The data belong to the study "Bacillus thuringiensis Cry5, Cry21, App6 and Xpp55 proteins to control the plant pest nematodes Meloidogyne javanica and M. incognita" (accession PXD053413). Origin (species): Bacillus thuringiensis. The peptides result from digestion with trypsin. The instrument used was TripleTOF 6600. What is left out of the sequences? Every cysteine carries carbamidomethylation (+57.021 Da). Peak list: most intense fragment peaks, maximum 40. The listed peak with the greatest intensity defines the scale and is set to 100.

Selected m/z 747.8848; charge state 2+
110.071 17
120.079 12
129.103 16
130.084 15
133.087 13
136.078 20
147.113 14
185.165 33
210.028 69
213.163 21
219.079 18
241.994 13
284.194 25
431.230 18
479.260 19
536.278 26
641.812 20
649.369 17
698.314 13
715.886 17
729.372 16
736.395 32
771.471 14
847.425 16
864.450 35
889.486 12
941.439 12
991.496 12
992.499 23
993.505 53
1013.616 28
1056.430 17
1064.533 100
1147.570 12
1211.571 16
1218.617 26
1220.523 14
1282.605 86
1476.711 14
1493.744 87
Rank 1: LVAM(+15.99)AEQSLGGFQK (99%)
Elemental formula: C65H107N17O21S
Mass error: +0.2 ppm
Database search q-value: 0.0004
Order not shown by the fragments: L1-V2, G11-Q13
Fragment assignments: 120.079 = immonium F, 129.103 = y1-H2O+, 130.084 = y1-NH3+, 147.113 = y1+, 185.165 = a2+, 213.163 = b2+, 219.079 = internal-AM(+15.99), 284.194 = b3+, 431.230 = b4+, 479.260 = y4+, 536.278 = y5+, 641.812 = y12++, 649.369 = y6+, 715.886 = precursor-CH4SO++, 736.395 = y7+, 847.425 = y8-NH3+, 864.450 = y8+, 993.505 = y9+, 1064.533 = y10+, 1147.570 = y11-CH4SO+, 1211.571 = y11+, 1282.605 = y12+